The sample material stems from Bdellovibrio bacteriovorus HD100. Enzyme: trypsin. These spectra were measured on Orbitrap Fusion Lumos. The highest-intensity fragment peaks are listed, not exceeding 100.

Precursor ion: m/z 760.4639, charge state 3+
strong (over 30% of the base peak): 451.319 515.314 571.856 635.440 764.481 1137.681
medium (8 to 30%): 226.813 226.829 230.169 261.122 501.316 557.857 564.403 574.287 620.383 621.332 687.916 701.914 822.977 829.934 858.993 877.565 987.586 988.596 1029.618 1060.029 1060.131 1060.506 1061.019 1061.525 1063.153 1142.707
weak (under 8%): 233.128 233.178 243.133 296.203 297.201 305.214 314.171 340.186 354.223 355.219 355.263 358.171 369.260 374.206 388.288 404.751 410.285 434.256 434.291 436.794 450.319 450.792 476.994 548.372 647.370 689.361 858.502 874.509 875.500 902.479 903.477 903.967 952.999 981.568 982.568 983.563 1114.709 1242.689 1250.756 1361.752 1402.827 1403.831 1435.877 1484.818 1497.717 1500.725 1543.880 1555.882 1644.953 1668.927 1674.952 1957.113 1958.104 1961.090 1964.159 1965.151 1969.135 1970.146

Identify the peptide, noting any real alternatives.
[TMTpro]-K[TMTpro]YEIPYIEAIK[TMTpro]
Probability: 99%

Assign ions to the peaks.
515.314: b3^2
571.856: b4^2
451.319: y1
764.481: y4
635.440: y3
1137.681: y7
701.914: b6^2
564.403: y2
1029.618: b3
1142.707: b4
877.565: y5
822.977: b8^2
620.383: b5^2
261.122: int. PY
574.287: int. PYIEA
450.792: b2^2
233.128: int. PY-CO
1114.709: a4
305.214: intact tag
374.206: int. IPY
858.502: b9^2
369.260: b1^2
1250.756: y8
314.171: int. IEA
243.133: int. EI
340.186: int. EIP
1403.831: b6 M+1
1644.953: b8
1402.827: b6
434.291: y1-NH3

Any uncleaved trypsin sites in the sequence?
Missed cleavages: 1; C-terminal to K1.

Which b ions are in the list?
b1, b2, b3, b4, b5, b6, b8 and b9.

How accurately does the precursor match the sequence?
Since the calculated m/z is 760.4659, the error works out to -2.6 ppm.

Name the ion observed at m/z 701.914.
The annotation at m/z 701.914 is b6^2, which stands for the first 6 residues (KYEIPY), charge 2+.